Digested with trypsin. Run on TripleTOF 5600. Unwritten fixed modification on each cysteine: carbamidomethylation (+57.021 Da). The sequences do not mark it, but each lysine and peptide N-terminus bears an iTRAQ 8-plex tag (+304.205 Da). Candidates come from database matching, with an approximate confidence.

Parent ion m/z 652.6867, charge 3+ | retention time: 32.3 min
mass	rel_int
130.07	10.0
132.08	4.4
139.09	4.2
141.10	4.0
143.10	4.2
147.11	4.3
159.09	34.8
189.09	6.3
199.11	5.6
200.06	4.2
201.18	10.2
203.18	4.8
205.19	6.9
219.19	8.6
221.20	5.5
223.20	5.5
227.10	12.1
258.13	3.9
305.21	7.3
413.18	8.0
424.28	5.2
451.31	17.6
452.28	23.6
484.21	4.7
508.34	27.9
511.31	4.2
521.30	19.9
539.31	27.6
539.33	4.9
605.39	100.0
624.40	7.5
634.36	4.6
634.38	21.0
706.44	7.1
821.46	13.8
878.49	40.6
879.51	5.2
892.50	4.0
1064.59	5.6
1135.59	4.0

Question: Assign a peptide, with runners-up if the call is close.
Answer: FSIPEWAN[Deamidated]TPGK, 99%

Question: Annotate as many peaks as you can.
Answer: 159.09: imm. W | 305.21: cleaved tag | 413.18: internal PEW | 424.28: a1 | 451.31: y1 | 452.28: b1 | 484.21: internal PEWA | 508.34: y2 | 511.31: a2 | 521.30: b2-18 | 539.31: b2 | 605.39: y3 | 624.40: a3 | 634.38: b3-18 | 706.44: y4 | 821.46: y5 | 878.49: b5 | 892.50: y6 | 1064.59: b6 | 1135.59: b7

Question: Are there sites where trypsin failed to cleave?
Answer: There are none.

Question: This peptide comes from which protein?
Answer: Uncharacterized protein (Ahy_A05g023778, A0A445D4D6), residues 91 to 102.

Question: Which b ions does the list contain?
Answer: b1, b2, b5, b6 and b7.